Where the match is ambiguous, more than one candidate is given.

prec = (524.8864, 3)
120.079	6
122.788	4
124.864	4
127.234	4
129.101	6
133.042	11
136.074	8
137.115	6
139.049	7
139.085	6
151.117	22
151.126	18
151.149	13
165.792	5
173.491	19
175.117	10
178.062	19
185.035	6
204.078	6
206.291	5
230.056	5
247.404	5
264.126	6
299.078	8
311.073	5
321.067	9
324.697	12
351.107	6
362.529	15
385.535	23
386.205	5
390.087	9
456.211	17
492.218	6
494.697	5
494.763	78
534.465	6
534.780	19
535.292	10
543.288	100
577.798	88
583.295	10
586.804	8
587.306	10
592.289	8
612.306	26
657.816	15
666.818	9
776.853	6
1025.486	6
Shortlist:
1) C(cam)C(cam)S(ph)PPNELGFRR - 99%
PTMs: carbamidomethylation on C1, carbamidomethylation on C2 and phosphorylation on S3
Chemical formula: C61H98N21O22PS2
Monoisotopic mass: 1571.6374 Da
Backbone bonds with an ion: 5 of 11
Protein: Histone-lysine N-methyltransferase SETD2 (SETD2, Q9BYW2)
Species: Homo sapiens
Measured neutral mass: 1571.637 Da
Stretches of unproven order: P5-E7, L8-R11
Peaks accounted for: y1+ at 175.117, y5++ at 324.697, y8++ at 494.763, y9++ at 543.288, y9+++ at 362.529, b2+ at 321.067, y9-NH3++ at 534.780, y10-H3PO4++ at 577.798, y11-H3PO4++ at 657.816, b3-H3PO4+ at 390.087, a1+ at 133.042, prec-H3PO4+++ at 492.218, imm(F) at 120.079

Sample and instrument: The sample was sourced from Homo sapiens. Which instrument? Orbitrap Fusion.